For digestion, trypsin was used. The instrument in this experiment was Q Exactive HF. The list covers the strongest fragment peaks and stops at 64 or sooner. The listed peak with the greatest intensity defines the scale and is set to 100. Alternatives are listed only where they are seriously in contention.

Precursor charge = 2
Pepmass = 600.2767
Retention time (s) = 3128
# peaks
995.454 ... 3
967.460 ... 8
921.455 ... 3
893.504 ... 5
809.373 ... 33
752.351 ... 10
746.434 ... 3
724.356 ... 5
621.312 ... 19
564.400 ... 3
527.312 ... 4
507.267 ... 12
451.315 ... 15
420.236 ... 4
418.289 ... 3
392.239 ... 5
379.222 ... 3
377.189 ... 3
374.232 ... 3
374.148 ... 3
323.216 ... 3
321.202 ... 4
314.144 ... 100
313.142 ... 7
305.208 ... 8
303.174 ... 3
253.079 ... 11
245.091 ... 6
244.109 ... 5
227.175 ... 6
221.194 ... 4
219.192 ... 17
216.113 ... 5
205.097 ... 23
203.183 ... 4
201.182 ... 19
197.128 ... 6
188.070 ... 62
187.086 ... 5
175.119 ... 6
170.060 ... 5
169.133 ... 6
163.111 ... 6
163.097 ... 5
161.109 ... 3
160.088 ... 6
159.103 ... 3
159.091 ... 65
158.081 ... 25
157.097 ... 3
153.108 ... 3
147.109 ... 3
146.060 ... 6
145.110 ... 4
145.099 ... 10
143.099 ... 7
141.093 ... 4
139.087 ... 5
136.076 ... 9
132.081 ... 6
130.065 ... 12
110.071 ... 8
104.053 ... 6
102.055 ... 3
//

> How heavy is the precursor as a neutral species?
Using (m/z − 1.00728) × 2, the mass is 1198.539 Da.

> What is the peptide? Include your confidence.
#1 (+304.21)-SDNMGWW	firm

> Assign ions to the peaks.
104.053 (imm M) | 159.091 (imm W) | 187.086 (y1-H2O) | 205.097 (y1) | 392.239 (b1) | 507.267 (b2) | 621.312 (b3) | 724.356 (a4) | 752.351 (b4) | 809.373 (b5) | 967.460 (a6) | 995.454 (b6)

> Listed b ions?
b1, b2, b3, b4, b5 and b6.

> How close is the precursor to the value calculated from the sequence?
Theoretical m/z 600.2765; mass error +0.4 ppm.

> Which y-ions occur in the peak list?
y1.

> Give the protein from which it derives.
Elongation factor 1-alpha (EF1A, E3T0W9), residues 205 to 211; number of other genes with the same peptide: 1.